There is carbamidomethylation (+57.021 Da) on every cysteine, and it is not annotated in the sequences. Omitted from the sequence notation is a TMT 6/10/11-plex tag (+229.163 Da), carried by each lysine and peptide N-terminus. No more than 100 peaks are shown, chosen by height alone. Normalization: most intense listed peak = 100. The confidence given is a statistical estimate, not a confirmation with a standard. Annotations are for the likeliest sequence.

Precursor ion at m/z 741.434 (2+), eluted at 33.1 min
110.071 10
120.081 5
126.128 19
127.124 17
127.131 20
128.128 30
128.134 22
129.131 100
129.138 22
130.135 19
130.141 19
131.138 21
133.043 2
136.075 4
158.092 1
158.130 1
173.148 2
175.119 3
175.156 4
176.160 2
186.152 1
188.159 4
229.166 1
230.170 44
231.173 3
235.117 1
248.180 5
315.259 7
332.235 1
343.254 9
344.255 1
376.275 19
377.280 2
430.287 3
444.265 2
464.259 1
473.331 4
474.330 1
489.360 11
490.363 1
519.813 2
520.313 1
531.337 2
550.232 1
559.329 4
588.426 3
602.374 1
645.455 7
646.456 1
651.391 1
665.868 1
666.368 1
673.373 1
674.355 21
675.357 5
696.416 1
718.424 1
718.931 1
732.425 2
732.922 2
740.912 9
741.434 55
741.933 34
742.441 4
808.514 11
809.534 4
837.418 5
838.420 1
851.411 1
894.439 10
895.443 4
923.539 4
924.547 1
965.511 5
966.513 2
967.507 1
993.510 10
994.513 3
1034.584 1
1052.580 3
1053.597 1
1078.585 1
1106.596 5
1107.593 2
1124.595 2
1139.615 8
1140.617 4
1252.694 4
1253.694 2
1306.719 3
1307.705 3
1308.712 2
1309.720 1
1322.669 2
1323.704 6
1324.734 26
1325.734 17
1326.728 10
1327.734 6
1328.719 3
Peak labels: 126.13 = tag reporter; 127.12 = tag reporter; 127.13 = tag reporter; 128.13 = tag reporter; 128.13 = tag reporter; 129.13 = tag reporter; 129.14 = tag reporter; 130.14 = tag reporter; 130.14 = tag reporter; 131.14 = tag reporter; 136.08 = imm(Y); 230.17 = cleaved tag; 231.17 = cleaved tag 13C; 315.26 = a1; 343.25 = b1; 344.26 = b1 13C; 376.28 = y1; 377.28 = y1 13C; 430.29 = b2; 489.36 = y2; 490.36 = y2 13C; 531.34 = a3; 559.33 = b3; 588.43 = y3; 645.46 = y4; 646.46 = y4 13C; 674.36 = b4; 675.36 = b4 13C; 732.43 = precursor-H2O(2+); 732.92 = precursor-H2O(2+) 13C; 741.43 = precursor(2+); 741.93 = precursor(2+) 13C; 742.44 = precursor(2+) 13C2; 808.51 = y5; 837.42 = b5; 838.42 = b5 13C; 894.44 = b6; 895.44 = b6 13C; 923.54 = y6; 924.55 = y6 13C; 965.51 = a7; 966.51 = a7 13C; 993.51 = b7; 994.51 = b7 13C; 1052.58 = y7; 1106.60 = b8; 1107.59 = b8 13C; 1139.62 = y8; 1140.62 = y8 13C
Candidates, best first:
1) LSEDYGVLK (firm)
Mods: only the fixed ones; Calculated monoisotopic mass: 1480.8543 Da; Bonds covered: 8 of 8; From protein: Peroxiredoxin-2 (PRDX2, P32119); Protein positions: 111-119; Protein's organism: Homo sapiens; Measured neutral mass: 1480.853 Da; Residues the ladder does not order: none

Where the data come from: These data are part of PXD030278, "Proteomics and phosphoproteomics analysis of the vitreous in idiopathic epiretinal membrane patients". Sample source (organism): Homo sapiens. Sample details: material: vitreous humor. Digest: trypsin. The spectra come from Orbitrap Exploris 480, and fragmentation was by HCD.